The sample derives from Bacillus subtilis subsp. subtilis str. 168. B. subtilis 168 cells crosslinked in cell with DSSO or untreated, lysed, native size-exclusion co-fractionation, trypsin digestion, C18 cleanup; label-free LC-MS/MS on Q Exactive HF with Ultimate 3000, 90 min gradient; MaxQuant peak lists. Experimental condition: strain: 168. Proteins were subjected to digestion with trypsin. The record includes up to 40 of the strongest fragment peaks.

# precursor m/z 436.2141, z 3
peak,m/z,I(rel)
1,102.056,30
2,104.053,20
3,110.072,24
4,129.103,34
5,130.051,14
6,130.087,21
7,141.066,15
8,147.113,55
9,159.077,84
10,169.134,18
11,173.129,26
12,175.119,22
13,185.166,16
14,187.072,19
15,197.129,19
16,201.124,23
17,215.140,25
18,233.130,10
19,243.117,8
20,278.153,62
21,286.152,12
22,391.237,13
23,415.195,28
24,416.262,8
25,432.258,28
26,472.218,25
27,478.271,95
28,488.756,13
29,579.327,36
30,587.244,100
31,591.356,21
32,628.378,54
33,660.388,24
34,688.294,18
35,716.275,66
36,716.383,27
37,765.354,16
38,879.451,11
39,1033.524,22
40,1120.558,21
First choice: REEGDEISLMK
Est. probability: 0.99
Other contenders: n/a
Error: -2.3 ppm | Explained intensity: 56% | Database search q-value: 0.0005 | Protein: Vegetative protein 296 (sufC, P80866) | Observed mass: 1305.620 Da
Labelled peaks: 102.056 Imm-E, 104.053 Imm-M, 129.103 y1-H2O, 130.087 y1-NH3, 147.113 y1, 159.077 int(EG-CO), 173.129 int(IS-CO), 187.072 int(EG), 201.124 int(IS), 278.153 y2, 286.152 b2, 391.237 y3, 415.195 b3, 472.218 b4, 478.271 y4, 587.244 b5, 591.356 y5